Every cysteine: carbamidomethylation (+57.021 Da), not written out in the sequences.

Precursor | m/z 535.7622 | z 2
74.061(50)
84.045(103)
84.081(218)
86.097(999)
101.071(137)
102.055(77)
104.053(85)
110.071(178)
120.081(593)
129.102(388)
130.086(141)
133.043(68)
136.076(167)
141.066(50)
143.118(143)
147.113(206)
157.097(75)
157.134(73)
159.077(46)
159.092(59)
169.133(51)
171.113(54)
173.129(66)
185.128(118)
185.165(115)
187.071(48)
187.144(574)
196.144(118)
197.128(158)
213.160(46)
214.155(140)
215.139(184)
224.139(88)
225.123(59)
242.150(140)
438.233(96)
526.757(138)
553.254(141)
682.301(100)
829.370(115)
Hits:
1. QLFEDSGFK (0.99)
Modified residues: none
Formula: C49H71N11O16
Precursor error: +1.7 ppm
Order not shown by the fragments: Q1-L2, S6-F8
Fragment annotation: 84.045 -> imm(E-H2O); 84.081 -> imm(K-NH3); 86.097 -> imm(L/I); 101.071 -> a1; 102.055 -> imm(E); 120.081 -> imm(F); 129.102 -> y1-H2O; 130.086 -> y1-NH3; 147.113 -> y1; 214.155 -> a2; 224.139 -> b2-H2O; 225.123 -> b2-NH3; 242.150 -> b2; 438.233 -> y4; 526.757 -> precursor-H2O(2+); 553.254 -> y5; 682.301 -> y6; 829.370 -> y7

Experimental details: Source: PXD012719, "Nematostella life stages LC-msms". Species of origin: Nematostella vectensis. Protein digestion was performed with trypsin. The peptide ions were fragmented by HCD; the mass spectrometer was Q Exactive.